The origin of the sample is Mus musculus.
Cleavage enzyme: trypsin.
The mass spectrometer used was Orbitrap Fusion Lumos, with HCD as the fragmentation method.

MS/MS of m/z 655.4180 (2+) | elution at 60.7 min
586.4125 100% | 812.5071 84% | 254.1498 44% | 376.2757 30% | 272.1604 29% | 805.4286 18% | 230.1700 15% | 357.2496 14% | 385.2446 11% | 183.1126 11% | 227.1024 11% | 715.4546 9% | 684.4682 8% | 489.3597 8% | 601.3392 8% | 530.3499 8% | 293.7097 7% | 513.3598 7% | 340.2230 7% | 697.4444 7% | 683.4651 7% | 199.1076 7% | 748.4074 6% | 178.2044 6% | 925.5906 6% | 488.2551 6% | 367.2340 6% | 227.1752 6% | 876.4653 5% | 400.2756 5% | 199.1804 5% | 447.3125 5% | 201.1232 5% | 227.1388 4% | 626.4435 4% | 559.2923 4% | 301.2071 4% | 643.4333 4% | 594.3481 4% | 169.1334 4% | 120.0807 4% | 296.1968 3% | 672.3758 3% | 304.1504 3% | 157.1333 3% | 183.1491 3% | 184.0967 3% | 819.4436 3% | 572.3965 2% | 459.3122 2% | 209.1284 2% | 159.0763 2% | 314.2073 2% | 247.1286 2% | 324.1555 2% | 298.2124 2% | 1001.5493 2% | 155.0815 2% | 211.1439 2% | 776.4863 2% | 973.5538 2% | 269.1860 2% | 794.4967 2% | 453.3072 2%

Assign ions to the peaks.
y1 at 376.2757 | y2 at 489.3597 | y3 at 586.4125 | y4 at 715.4546 | y5 at 812.5071 | y6 at 925.5906 | b2 at 201.1232 | b3 at 272.1604 | b4 at 385.2446 | y4-H2O at 697.4444 | y5-H2O at 794.4967 | b2-H2O at 183.1126 | b3-H2O at 254.1498 | b4-H2O at 367.2340 | a4 at 357.2496 | int SA at 159.0763 | int LP-CO at 183.1491 | int PE-CO at 199.1076 | int LL-CO at 199.1804 | int LP at 211.1439 | int PE at 227.1024 | int LL at 227.1752 | int ALL at 298.2124 | int PEP at 324.1555 | cleaved tag at 230.1700

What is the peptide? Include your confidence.
LSALLPEPLK(tmt), 99%